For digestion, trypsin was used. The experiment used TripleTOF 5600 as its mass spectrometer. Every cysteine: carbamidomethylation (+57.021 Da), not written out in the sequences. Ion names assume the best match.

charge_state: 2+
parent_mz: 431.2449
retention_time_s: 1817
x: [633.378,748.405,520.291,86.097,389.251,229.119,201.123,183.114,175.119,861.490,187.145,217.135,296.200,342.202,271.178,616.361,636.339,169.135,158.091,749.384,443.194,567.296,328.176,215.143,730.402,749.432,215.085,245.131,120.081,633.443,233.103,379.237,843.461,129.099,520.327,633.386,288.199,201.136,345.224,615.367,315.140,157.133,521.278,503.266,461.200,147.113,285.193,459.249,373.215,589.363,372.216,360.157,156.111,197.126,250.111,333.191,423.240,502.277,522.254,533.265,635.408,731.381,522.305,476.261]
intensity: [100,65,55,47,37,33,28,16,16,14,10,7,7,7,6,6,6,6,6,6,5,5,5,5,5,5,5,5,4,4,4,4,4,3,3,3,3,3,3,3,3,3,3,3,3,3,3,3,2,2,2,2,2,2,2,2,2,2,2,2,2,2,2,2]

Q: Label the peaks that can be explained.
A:
| m/z | ion |
|---|---|
| 86.097 | imm(L/I) |
| 158.091 | y1-NH3 |
| 175.119 | y1 |
| 201.123 | a2 |
| 217.135 | internal LM-CO |
| 229.119 | b2 |
| 245.131 | internal LM |
| 271.178 | y2-NH3 |
| 288.199 | y2 |
| 342.202 | b3 |
| 360.157 | internal DLM |
| 389.251 | y3 |
| 502.277 | y4-H2O |
| 503.266 | y4-NH3 |
| 520.291 | y4 |
| 615.367 | y5-H2O |
| 633.378 | y5 |
| 730.402 | y6-H2O |
| 731.381 | y6-NH3 |
| 748.405 | y6 |
| 861.490 | precursor |

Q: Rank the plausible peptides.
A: LDLMTIR
Confidence: 0.99

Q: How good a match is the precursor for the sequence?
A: Theoretical m/z = 431.2468, thus error = -4.3 ppm.